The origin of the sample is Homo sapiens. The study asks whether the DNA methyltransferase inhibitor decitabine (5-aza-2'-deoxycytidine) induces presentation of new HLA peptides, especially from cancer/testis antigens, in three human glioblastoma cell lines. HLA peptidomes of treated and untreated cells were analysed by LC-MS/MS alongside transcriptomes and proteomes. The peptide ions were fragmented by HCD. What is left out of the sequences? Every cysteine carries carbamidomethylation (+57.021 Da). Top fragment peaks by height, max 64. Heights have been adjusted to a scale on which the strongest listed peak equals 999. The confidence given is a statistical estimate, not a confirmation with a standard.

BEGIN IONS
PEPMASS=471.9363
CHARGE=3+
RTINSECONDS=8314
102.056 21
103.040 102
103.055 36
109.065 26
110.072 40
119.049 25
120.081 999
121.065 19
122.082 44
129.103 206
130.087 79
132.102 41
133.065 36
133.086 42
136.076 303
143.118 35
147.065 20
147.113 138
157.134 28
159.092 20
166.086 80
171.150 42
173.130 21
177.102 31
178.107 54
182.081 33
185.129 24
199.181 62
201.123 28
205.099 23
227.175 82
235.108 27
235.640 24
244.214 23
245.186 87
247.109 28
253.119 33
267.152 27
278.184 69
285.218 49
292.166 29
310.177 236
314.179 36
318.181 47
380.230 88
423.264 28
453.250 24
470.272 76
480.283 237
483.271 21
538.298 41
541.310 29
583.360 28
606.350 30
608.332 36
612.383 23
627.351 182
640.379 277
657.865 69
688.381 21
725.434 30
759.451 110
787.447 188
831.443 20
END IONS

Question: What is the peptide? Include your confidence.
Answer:
- VVRDLGFFGIYK: 99%

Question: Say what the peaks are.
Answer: {"F immonium": 120.081, "y1-H2O": 129.103, "y1-NH3": 130.087, "Y immonium": 136.076, "y1": 147.113, "a2": 171.150, "int GF-CO": 177.102, "int GF": 205.099, "b4++": 235.640, "y2-H2O": 292.166, "y2": 310.177, "y5++": 314.179, "int LGF": 318.181, "y3": 423.264, "b4-NH3": 453.250, "b4": 470.272, "y4": 480.283, "b5": 583.360, "y10++": 608.332, "a6": 612.383, "y5": 627.351, "b6": 640.379, "y11++": 657.865, "a7": 759.451, "b7": 787.447, "y7": 831.443}

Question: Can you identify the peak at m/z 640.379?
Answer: The m/z 640.379 peak is b6, meaning the first 6 residues (VVRDLG), charge 1+.

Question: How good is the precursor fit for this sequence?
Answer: The calculated m/z is 471.9345, so the error is +3.8 ppm.

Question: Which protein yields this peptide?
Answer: Electrogenic aspartate/glutamate antiporter SLC25A13, mitochondrial (SLC25A13, Q9UJS0), residues 473 to 484.